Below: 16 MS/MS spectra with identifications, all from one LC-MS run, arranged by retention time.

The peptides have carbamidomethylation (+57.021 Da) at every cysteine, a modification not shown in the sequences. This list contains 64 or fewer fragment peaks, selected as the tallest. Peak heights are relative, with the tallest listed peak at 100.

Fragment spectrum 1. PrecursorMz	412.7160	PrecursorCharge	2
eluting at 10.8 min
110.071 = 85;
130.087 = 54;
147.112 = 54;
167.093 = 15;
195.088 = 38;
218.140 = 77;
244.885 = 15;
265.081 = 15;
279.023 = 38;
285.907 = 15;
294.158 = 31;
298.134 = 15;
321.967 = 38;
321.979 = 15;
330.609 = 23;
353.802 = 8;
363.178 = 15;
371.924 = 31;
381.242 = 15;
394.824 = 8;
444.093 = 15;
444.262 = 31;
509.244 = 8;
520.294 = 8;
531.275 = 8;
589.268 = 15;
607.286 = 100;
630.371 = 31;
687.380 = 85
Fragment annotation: Imm-H (110.071); y1-NH3 (130.087); y1 (147.112); a2 (167.093); b2 (195.088); b3 (294.158); b4-H2O (363.178); y4 (444.262); y5 (531.275); b6-H2O (589.268); b6 (607.286); y6 (630.371); y7 (687.380)
Assignment: HGVSPEAK
Est. probability: 0.99
Explained intensity: 62%; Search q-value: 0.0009; Order not shown by the fragments: P5-E6

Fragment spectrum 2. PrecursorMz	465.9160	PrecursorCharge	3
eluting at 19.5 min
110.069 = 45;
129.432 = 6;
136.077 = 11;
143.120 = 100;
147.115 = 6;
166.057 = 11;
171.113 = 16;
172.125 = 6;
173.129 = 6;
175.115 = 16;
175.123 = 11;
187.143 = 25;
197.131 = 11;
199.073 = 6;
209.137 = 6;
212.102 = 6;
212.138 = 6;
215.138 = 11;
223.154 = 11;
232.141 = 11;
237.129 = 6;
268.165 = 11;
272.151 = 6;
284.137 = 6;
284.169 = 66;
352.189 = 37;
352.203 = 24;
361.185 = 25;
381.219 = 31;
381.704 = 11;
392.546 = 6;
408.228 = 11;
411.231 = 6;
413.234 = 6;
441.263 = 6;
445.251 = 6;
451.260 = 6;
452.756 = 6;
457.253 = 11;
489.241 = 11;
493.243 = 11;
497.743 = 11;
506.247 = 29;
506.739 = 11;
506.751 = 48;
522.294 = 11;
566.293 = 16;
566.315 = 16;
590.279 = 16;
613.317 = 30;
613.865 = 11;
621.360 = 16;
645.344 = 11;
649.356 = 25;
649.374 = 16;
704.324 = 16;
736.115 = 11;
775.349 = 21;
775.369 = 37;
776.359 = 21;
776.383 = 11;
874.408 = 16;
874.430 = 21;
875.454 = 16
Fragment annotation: Imm-H (110.069); a2 (143.120); b2 (171.113); y1 (175.115); b3 (272.151); internal-TIH (352.189); y3 (361.185); b9-H2O(2+) (445.251); internal-VTIH (451.260); y4 (489.241); y9-NH3(2+) (497.743); y9(2+) (506.247); b5 (522.294); y5 (590.279); y11(2+) (613.317); b6 (621.360); y6 (704.324); y7 (775.369); y7 iso1 (776.359); y7 iso1 (776.383); y8 (874.430)
Assignment: AVTIHVANTQGER
Est. probability: 0.99
Explained intensity: 45%; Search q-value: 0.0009; Order not shown by the fragments: A1-V2, G11-E12

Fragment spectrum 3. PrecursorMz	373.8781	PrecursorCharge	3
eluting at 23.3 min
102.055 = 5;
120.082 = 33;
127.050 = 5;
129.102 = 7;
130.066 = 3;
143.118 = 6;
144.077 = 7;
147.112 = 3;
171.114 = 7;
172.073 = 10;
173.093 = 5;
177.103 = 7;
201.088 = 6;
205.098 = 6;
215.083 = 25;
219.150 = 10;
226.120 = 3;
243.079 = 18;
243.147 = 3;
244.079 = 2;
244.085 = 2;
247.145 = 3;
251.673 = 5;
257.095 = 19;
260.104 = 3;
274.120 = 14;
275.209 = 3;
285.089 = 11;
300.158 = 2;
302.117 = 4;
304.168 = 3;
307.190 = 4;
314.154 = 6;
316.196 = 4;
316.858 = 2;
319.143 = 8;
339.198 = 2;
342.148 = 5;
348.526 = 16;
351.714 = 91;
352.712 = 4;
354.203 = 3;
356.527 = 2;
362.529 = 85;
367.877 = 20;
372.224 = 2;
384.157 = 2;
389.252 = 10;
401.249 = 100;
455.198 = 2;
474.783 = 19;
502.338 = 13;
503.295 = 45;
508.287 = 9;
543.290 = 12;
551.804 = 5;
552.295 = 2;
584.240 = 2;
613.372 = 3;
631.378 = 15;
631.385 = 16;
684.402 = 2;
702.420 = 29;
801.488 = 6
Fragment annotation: Imm-E (102.055); Imm-F (120.082); y1-H2O (129.102); internal-VA-CO (143.118); a2 (144.077); y1 (147.112); internal-VA (171.114); b2 (172.073); internal-AE-CO (173.093); internal-GF-CO (177.103); internal-AE (201.088); internal-GF (205.098); internal-FV-CO (219.150); internal-NK (243.147); internal-FV (247.145); y4(2+) (251.673); y2 (275.209); internal-VAE (300.158); b3-NH3 (302.117); internal-GFV (304.168); y5-H2O(2+) (307.190); y5(2+) (316.196); y8(3+) (316.858); b3 (319.143); y6(2+) (351.714); prec-H2O(3+) (367.877); y3-NH3 (372.224); y3 (389.252); y7(2+) (401.249); y8(2+) (474.783); y4 (502.338); y9(2+) (503.295); y5-H2O (613.372); y5 (631.378); y6-H2O (684.402); y6 (702.420); y7 (801.488)
Assignment: NGFVAELNKK
Est. probability: 0.99
Explained intensity: 64%; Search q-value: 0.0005; Order not shown by the fragments: none

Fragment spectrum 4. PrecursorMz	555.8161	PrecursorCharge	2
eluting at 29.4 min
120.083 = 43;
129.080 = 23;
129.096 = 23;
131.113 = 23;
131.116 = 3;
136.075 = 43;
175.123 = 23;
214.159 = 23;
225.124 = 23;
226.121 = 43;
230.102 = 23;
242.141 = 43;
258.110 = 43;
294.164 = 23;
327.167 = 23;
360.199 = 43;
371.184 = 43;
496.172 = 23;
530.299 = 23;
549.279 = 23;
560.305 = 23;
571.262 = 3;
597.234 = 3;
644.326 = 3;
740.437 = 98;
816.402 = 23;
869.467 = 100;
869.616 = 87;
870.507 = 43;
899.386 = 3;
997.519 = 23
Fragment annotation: y1 (175.123); a2 (214.159); b2-NH3 (225.124); b2 (242.141); y3 (360.199); b3 (371.184); y5 (530.299); y7 (740.437); y8 (869.467); y9 (997.519)
Assignment: IQEPIGLGQR
Est. probability: 0.99
Explained intensity: 45%; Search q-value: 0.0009; Order not shown by the fragments: P4-I5, G6-L7, G8-Q9

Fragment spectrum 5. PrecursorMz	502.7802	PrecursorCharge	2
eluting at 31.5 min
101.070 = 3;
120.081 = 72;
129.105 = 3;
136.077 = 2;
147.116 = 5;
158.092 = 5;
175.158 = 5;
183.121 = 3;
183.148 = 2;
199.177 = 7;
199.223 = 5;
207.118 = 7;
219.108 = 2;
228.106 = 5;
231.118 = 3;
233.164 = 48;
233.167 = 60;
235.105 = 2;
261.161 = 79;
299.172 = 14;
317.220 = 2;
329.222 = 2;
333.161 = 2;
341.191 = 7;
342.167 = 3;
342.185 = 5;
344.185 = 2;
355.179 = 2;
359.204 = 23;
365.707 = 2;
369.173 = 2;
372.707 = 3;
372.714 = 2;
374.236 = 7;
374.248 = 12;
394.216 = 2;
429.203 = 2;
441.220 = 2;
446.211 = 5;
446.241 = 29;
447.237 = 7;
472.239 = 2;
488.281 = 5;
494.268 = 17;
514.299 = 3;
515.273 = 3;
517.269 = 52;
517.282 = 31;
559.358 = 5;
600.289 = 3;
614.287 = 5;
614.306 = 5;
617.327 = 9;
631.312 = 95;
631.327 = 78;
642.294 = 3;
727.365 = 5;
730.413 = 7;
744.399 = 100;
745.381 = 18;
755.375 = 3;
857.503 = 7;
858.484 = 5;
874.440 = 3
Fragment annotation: Imm-F (120.081); y1-NH3 (158.092); a2 (233.164); b2 (261.161); internal-LNA (299.172); y3-H2O (341.191); y3-NH3 (342.185); y3 (359.204); y7(2+) (372.707); b3 (374.248); y4-NH3 (429.203); y4 (446.241); y4 iso1 (447.237); b4 (488.281); prec-NH3(2+) (494.268); y5 (517.269); y6-NH3 (614.287); y6 (631.312); y7-NH3 (727.365); y7 (744.399); y8 (857.503)
Assignment: FLLNASPSR
Est. probability: 0.99
Explained intensity: 64%; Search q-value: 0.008; Order not shown by the fragments: P7-R9

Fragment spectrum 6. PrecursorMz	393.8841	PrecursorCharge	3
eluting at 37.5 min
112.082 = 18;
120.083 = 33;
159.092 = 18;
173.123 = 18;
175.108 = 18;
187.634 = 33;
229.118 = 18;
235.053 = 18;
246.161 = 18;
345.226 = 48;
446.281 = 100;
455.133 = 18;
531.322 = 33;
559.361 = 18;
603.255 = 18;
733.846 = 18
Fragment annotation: Imm-F (120.083); y3(2+) (173.123); internal-ID (229.118); y2 (246.161); y3 (345.226); y4 (446.281); y5 (559.361); b6-H2O (603.255)
Assignment: AFIDSSITVAR
Est. probability: 0.90
Explained intensity: 61%; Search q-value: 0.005; Order not shown by the fragments: A1-S6, A10-R11

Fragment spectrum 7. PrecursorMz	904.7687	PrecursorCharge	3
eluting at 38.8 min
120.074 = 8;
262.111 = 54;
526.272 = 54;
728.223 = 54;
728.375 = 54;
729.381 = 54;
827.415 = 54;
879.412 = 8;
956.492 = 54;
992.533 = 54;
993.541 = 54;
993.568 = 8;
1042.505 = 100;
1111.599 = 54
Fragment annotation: y4 (526.272); y6 (728.375); y7 (827.415); b8 (879.412); b9 (992.533); b9 iso1 (993.541); y9 (1042.505)
Assignment: GLLHSDQQLFNGGSTDSQVTTYSTR
Est. probability: 0.90
Explained intensity: 57%; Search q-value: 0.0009; Protein match: peroxidase (PNC1_6, A0A438DZJ5); Position in protein: 197-221; Order not shown by the fragments: G1-Q8, F10-D16, S17-Q18, Y22-R25

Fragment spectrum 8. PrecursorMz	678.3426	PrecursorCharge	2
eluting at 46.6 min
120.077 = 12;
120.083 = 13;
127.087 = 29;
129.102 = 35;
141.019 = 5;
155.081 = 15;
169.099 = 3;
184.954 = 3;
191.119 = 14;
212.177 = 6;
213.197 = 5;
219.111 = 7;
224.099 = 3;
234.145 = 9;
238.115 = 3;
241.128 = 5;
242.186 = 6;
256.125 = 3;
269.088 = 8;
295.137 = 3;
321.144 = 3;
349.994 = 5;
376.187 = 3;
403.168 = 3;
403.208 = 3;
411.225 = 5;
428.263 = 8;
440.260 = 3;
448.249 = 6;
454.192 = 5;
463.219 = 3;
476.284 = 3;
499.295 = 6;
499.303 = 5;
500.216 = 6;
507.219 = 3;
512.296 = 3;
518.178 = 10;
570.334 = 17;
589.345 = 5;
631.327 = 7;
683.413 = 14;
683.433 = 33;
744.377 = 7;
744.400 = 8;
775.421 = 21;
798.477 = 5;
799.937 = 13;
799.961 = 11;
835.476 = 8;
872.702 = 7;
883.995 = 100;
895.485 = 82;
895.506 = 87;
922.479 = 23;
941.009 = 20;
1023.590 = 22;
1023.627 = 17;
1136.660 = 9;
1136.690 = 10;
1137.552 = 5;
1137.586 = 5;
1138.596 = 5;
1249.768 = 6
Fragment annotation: Imm-F (120.083); y1-H2O (129.102); a2 (191.119); b2 (219.111); y2 (234.145); y4 (476.284); y5 (589.345); y7 (775.421); y8 (922.479); y10 (1137.586); y10 iso1 (1138.596)
Assignment: AFSQFGEILESK
Est. probability: 0.90
Explained intensity: 17%; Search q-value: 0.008; Order not shown by the fragments: A1-F2, S3-Q4, G6-E7, L9-E10, S11-K12
Probably mixed in: GPNPASFDLLKPDIAAPGVR/3 at m/z 679.04, with b2 (155.081); y4 (428.263); y5 (499.295); y6 (570.334); y7 (683.413); y9 (895.506); y10 (1023.590); y11 (1136.690); y12 (1249.768)

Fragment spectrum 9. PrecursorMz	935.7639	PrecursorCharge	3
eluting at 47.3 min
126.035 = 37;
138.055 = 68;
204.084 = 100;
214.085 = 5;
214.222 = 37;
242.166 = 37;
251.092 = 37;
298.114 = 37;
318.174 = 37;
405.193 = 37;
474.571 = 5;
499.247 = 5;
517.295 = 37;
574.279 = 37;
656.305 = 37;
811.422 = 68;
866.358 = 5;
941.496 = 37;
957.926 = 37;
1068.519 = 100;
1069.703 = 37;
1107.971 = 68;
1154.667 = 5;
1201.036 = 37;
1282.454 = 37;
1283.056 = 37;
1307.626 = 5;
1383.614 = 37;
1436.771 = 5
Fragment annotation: b3 (405.193); y4 (517.295); b5-NH3 (574.279); y6 (811.422); y16(2+) (957.926); y8 (1068.519); y18(2+) (1107.971); y20(2+) (1201.036); y11 (1383.614)
Assignment: IQYSVNWSEEGEEADKEYMTQIR
Est. probability: 0.90
Explained intensity: 43%; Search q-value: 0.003; Order not shown by the fragments: I1-Y3, S4-V5, N6-W7, S8-E12, E13-D15, K16-E17, Y18-M19, T20-R23

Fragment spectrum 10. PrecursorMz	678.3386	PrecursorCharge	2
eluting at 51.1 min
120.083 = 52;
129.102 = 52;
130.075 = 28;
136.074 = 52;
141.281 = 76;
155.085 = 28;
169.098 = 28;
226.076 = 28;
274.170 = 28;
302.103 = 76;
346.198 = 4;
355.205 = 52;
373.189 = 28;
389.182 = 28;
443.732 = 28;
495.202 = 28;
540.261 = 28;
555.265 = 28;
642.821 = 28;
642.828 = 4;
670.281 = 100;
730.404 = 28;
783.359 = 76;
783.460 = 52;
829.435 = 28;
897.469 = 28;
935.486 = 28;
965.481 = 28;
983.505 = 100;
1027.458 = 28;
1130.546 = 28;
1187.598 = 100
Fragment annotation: Imm-F (120.083); y1-H2O (129.102); internal-PG (155.085); b2 (169.098); b4 (373.189); internal-PGFS (389.182); y4 (555.265); y11(2+) (642.821); y5 (670.281); y6 (783.359); y8-H2O (965.481); y8 (983.505); y9 (1130.546); y10 (1187.598)
Assignment: APGFSILDTCFK
Est. probability: 0.99
Explained intensity: 53%; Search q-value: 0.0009; Order not shown by the fragments: S5-I6, T9-K12

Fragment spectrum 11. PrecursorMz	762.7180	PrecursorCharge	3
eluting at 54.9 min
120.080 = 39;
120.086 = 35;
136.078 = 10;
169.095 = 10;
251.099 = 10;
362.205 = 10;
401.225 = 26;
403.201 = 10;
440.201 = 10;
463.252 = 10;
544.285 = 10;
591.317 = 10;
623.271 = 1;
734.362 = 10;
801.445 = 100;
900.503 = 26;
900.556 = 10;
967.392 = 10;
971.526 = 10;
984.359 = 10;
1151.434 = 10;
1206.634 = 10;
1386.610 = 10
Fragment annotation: Imm-F (120.080); Imm-Y (136.078); b2 (251.099); y4 (362.205); y8(2+) (401.225); internal-PSFA (403.201); y5 (463.252); y6 (591.317); y8 (801.445); y9 (900.503); b8-NH3 (967.392); y10 (971.526); b12 (1386.610)
Assignment: YSVEDLNYPSFAVPLQTASGK
Est. probability: 0.90
Explained intensity: 71%; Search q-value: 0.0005; Order not shown by the fragments: Y1-S2, V3-F11, P14-L15, A18-K21

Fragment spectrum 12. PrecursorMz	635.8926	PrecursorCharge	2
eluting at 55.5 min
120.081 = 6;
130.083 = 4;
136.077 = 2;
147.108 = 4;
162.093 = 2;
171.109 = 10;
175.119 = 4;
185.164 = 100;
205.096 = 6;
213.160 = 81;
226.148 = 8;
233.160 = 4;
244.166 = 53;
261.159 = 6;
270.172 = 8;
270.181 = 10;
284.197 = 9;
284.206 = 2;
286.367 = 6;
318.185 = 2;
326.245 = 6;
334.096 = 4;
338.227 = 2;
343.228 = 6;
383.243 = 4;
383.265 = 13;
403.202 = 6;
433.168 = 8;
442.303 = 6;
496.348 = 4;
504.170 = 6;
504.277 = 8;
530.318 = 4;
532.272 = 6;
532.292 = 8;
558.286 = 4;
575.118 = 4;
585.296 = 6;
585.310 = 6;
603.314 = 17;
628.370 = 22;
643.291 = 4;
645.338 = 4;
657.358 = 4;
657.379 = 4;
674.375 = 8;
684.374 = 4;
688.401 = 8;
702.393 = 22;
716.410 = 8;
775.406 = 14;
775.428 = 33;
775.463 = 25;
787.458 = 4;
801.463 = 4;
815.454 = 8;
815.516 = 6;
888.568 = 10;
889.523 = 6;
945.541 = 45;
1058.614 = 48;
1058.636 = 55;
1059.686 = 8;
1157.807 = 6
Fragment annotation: Imm-F (120.081); y1-NH3 (130.083); y1 (147.108); a2 (185.164); internal-FG (205.096); b2 (213.160); y2 (244.166); internal-LF (261.159); internal-VIG (270.181); internal-IGL (284.197); internal-GLF (318.185); b3 (326.245); y3 (343.228); b4 (383.265); y4 (442.303); b5 (496.348); y6 (628.370); y7 (775.428); y9 (945.541); y10 (1058.614)
Assignment: IVIGLFGEVVPK
Est. probability: 0.99
Explained intensity: 57%; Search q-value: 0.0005; Order not shown by the fragments: I1-V2, G7-E8

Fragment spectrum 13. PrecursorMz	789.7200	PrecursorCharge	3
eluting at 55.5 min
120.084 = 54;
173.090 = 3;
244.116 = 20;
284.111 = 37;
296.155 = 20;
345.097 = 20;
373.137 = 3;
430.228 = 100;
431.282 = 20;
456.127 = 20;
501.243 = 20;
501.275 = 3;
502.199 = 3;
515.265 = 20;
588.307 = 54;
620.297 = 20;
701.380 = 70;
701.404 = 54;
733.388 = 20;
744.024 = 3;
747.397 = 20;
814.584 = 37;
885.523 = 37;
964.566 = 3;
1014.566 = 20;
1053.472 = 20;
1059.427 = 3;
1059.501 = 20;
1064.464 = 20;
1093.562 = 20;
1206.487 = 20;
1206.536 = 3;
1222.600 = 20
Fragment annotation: Imm-F (120.084); y4 (430.228); y5 (501.275); b5 (515.265); y6 (588.307); y7 (701.380); y9 (885.523); y10 (1014.566); b10 (1059.427); b11 (1206.536)
Assignment: SGKELAENDDFFEALISAPGEK
Est. probability: 0.90
Explained intensity: 45%; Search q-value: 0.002; Order not shown by the fragments: S1-L5, A6-D10, A14-L15, P19-K22

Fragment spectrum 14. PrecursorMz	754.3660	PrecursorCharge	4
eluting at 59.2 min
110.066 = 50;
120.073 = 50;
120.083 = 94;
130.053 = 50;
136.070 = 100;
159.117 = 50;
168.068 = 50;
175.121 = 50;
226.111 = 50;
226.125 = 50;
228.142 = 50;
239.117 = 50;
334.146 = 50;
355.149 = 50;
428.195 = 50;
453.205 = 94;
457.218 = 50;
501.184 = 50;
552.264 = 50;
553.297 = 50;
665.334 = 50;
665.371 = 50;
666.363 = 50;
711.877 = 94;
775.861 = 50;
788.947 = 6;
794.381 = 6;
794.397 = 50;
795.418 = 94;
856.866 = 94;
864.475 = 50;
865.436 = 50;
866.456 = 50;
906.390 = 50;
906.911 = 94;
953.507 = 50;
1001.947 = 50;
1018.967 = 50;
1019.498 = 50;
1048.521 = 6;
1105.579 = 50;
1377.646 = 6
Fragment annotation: Imm-F (120.083); y1 (175.121); b2 (239.117); y3 (453.205); internal-GHYV (457.218); y4 (552.264); y5 (665.371); y6 (794.397); b15(2+) (856.866); y7 (865.436); b16(2+) (906.390); b18(2+) (1018.967)
Assignment: THDFFISGESYAGHYVPQLAELVYDR
Est. probability: 0.90
Explained intensity: 33%; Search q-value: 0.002; Protein match: Carboxypeptidase (SCP26_1, A0A438CTC5); Position in protein: 177-202; Order not shown by the fragments: T1-H2, D3-Y15, P17-Q18, Y24-D25

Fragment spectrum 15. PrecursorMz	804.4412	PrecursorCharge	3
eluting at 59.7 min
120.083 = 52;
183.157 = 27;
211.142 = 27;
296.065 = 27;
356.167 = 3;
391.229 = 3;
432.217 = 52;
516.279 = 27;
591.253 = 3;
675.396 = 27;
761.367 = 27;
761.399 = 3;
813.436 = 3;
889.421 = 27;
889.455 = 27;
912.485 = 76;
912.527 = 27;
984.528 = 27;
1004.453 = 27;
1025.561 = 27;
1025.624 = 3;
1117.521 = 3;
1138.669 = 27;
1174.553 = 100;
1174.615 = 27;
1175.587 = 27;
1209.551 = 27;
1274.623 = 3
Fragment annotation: y4 (432.217); y7 (761.367); b9 (813.436); y8 (889.421); b10 (912.485); y9 (1004.453); y10 (1117.521); b12 (1138.669); y11 (1174.553)
Assignment: KIAAAADATVLIVGIDQSIEAEGR
Est. probability: 0.90
Explained intensity: 46%; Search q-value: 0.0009; Order not shown by the fragments: K1-T9, S18-E20, A21-R24

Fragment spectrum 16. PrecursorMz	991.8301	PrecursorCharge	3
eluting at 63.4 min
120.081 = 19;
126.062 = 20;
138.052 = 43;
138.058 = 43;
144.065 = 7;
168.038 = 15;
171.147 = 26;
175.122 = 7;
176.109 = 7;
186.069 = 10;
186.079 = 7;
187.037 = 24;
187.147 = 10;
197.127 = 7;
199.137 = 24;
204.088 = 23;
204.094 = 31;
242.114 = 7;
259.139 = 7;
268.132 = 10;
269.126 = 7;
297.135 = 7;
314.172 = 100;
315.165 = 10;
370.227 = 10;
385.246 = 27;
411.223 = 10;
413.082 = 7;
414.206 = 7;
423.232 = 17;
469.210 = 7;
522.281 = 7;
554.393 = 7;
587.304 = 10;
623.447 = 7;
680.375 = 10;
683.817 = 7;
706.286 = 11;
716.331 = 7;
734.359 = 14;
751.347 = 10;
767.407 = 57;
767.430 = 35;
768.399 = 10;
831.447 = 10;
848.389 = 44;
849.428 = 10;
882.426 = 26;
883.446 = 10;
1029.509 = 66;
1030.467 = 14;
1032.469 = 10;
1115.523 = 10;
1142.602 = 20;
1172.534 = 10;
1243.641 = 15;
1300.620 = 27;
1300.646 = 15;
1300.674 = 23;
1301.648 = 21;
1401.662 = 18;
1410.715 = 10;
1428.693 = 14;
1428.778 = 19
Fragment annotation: Imm-F (120.081); a2 (171.147); y1 (175.122); internal-VP (197.127); b2 (199.137); internal-PGS (242.114); y2-NH3 (259.139); b3 (314.172); internal-VDVP (411.223); internal-PSTGA (414.206); y3 (423.232); y6 (680.375); y7 (767.407); y7 iso1 (768.399); y17-H2O(2+) (848.389); y8 (882.426); y9 (1029.509); y10 (1142.602); y11 (1243.641); y12 (1300.646); y12 iso1 (1301.648); y14-H2O (1410.715); y14 (1428.693)
Assignment: VVDVPPGSFTFNPSTGAGTIFDSGTVFTR
Est. probability: 0.90
Explained intensity: 47%; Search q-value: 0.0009; Order not shown by the fragments: V4-T15, G16-A17, G24-V26, F27-T28

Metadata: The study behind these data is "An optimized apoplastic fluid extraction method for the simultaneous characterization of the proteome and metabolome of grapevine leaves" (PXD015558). Sample source (organism): Vitis vinifera. The study optimises a vacuum-infiltration-centrifugation method to extract apoplastic fluid from grapevine leaves for simultaneous proteome and metabolome profiling. Two cultivars, Trincadeira and Regent, were sampled from clonal plants. Proteins were fractionated by 1D gel and digested in-gel. Proteolytic enzyme: trypsin. Acquired on TripleTOF 6600.